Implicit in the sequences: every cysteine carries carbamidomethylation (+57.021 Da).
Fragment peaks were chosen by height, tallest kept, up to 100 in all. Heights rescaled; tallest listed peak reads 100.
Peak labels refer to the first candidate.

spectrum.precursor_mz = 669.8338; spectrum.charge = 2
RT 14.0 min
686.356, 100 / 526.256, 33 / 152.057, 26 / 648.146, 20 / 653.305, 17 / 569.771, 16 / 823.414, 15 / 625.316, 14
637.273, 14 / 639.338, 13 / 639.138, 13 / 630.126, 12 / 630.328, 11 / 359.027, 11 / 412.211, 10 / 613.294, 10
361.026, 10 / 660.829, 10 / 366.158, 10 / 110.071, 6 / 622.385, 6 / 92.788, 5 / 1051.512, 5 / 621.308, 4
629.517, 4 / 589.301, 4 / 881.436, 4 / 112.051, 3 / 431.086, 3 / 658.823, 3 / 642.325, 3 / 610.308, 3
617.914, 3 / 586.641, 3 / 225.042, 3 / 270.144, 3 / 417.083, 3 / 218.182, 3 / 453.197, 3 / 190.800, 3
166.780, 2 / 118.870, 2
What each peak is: y6 = 589.301, y7 +P = 686.356, y8 +H = 823.414, y8^2+ = 412.211, y10 +PM = 1051.512, y10^2+ = 526.256, y11^2+ +S = 569.771, y12^2+ +S = 613.294, b6 = 653.305, b3-H2O = 270.144, p-H2O^2+ = 660.829, PMH internal = 366.158, imm H = 110.071
Best hit: ISSPMHPSAGGQR[Methyl], probability 99%
Mods: methylation on R13; Chemical formula: C55H91N19O18S; Explained intensity: 54%; Bond coverage: 6 of 12; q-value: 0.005; From protein: Transcription elongation factor SPT5 (SUPT5H, O00267); Residues: 669-681; Residues whose order the peaks leave open: P4-M5, S8-R13

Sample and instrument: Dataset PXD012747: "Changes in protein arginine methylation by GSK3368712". The material is from Homo sapiens. The study asks how inhibiting Type I protein arginine methyltransferases with GSK3368712 changes arginine methylation in cancer cell lines. Cells were treated with DMSO, GSK3368712, the PRMT5 inhibitor GSK3203591 or both for 4 days. Methylated peptides were enriched with antibodies against monomethyl, asymmetric dimethyl and symmetric dimethyl arginine. Protease: trypsin. Peptides were fragmented with HCD.